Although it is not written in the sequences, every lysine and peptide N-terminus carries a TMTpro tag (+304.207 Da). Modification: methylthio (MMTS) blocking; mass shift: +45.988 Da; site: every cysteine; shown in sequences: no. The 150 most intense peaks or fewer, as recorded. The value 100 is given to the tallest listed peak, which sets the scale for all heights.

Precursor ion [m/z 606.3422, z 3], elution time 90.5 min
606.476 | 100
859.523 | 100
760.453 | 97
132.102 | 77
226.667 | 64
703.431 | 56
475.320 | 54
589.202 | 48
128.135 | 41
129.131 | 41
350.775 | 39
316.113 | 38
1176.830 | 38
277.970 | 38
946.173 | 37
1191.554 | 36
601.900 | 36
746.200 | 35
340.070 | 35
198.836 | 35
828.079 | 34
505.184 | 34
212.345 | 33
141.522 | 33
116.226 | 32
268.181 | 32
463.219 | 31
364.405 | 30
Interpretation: GLIDGVVEADLVEAL (prob. 85%)
Intensity explained: 33%
Backbone bonds with an ion: 4 of 14
Protein: Heterogeneous nuclear ribonucleoprotein L (HNRNPL, P14866)
Protein positions: 108-122
Organism: Homo sapiens
Precursor neutral mass: 1816.005 Da
Peptide ends: one end was not made by the enzyme
Identified fragments: b2 475.32; b4 703.43; b5 760.45; b6 859.52; int EAD 316.11; reporter 128.14; reporter 129.13

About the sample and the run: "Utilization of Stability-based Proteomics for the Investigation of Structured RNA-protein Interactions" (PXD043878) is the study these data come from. This one is from Homo sapiens. Sample conditions: strain: LNCaP; material: nuclear lysate. Digestion was done with trypsin. Fragment spectra were generated by HCD and measured on Orbitrap Exploris 480.